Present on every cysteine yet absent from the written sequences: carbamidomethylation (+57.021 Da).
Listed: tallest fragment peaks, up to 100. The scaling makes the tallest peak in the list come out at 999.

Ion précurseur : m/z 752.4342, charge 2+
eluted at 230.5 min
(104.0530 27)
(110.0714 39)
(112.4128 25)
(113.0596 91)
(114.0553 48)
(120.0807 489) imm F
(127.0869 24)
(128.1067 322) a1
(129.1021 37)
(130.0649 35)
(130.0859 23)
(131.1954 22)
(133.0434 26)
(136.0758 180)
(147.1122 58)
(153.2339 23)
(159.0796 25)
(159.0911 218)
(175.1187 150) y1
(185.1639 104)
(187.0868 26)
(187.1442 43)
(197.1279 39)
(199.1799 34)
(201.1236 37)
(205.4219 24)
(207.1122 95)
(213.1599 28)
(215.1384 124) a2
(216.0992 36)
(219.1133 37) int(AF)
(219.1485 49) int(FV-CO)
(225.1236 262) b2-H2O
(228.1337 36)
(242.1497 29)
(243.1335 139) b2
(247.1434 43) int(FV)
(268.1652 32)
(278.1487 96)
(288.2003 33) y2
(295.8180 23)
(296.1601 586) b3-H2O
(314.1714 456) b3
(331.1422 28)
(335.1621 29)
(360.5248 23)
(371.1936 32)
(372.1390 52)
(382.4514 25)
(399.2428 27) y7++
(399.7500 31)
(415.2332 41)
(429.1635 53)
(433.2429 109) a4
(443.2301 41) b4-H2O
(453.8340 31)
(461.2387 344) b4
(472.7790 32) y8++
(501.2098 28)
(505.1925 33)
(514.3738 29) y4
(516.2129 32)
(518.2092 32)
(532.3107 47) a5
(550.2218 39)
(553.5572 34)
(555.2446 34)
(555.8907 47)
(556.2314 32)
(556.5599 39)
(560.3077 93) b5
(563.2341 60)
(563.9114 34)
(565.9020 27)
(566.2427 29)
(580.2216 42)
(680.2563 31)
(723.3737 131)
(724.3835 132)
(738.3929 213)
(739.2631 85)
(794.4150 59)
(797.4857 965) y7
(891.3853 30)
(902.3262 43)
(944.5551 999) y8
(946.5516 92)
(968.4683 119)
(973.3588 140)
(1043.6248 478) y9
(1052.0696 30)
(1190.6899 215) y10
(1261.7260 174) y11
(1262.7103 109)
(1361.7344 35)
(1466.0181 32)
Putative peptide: (+42.01)-LSAFVFPGELLLR
ID confidence: firm
Mods: acetylation on the N-terminus
Chemical formula: C73H114N16O18
Precursor error: +2.8 ppm
Backbone bonds with an ion: 8 of 12
Protein match: Neutral amino acid transporter B(0) (SLC1A5, Q15758)
Location: 86-98
Observed mass: 1502.854 Da
Order not shown by the fragments: L1-S2, P7-E9

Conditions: Species sampled: Homo sapiens. Experimental condition: material: cultured cells; medium: RPMI 1640 with 10% fetal calf serum. Cleavage enzyme: trypsin. Which fragmentation method? HCD.